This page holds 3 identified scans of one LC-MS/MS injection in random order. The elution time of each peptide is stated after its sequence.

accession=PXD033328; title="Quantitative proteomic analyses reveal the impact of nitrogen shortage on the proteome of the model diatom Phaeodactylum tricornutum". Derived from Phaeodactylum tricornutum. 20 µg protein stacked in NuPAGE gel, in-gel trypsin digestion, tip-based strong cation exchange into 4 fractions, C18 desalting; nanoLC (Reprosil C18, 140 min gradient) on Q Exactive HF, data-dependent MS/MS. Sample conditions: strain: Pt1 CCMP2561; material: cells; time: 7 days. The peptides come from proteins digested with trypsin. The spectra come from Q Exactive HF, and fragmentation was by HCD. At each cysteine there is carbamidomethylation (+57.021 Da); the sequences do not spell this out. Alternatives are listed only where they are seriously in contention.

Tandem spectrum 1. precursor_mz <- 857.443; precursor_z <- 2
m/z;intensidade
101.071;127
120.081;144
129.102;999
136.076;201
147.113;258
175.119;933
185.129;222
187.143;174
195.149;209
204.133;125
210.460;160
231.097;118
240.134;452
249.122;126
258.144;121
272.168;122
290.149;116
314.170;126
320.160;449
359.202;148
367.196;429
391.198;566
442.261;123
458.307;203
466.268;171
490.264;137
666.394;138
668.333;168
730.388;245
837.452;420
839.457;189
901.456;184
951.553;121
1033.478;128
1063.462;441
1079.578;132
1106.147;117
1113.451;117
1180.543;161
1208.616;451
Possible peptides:
1. LAEKEELGNPLM(+15.99)TPR	high
Peaks accounted for: 175.119 is y1+; 272.168 is y2+; 730.388 is y6+; 901.456 is y8+; 185.129 is b2+; 314.170 is b3+; 442.261 is b4+; 666.394 is y6-CH4SO+; 837.452 is y8-CH4SO+; 1079.578 is y10-CH4SO+; 1208.616 is y11-CH4SO+
RT: 36.5 min

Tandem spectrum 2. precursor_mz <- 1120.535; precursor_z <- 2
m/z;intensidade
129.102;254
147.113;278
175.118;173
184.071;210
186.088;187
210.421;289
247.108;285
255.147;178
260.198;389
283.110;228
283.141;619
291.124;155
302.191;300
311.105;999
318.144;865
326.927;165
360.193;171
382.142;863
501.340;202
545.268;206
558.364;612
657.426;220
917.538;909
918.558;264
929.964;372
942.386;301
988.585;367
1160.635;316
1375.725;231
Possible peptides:
1. M(+15.99)YAPGQSNTNGDAPYVGQILK	high
Peaks accounted for: 147.113 is y1+; 260.198 is y2+; 501.340 is y4+; 558.364 is y5+; 657.426 is y6+; 917.538 is y8+; 988.585 is y9+; 1160.635 is y11+; 1375.725 is y13+; 929.964 is y18++; 311.105 is b2+; 382.142 is b3+; 129.102 is y1-H2O+; 247.108 is b2-CH4SO+; 318.144 is b3-CH4SO+; 283.110 is a2+; 186.088 is GQ internal; 283.141 is PGQ internal; 360.193 is PYV internal; 545.268 is PYVGQ internal
RT: 62.4 min

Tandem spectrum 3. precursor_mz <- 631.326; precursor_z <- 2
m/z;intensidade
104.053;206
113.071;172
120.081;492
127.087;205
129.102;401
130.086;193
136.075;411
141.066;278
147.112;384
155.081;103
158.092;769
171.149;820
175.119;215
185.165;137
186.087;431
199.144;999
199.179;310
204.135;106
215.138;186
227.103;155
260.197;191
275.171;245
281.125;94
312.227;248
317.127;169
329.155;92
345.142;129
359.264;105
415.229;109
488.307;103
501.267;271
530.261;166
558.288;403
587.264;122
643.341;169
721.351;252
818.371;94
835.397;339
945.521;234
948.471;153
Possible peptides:
1. NAMSEQLEVIK	high
Peaks accounted for: 147.112 is y1+; 260.197 is y2+; 359.264 is y3+; 488.307 is y4+; 945.521 is y8+; 186.087 is b2+; 317.127 is b3+; 129.102 is y1-H2O+; 130.086 is y1-NH3+; 158.092 is a2+; 345.142 is SEQ internal; 104.053 is imm. M
Probably co-isolated: VVLINYGPEAGK, charge 2, m/z 630.35; its peaks: 199.144 is b2+; 204.135 is y2+; 275.171 is y3+; 312.227 is b3+; 501.267 is y5+; 558.288 is y6+; 721.351 is y7+; 835.397 is y8+; 948.471 is y9+
RT: 47.6 min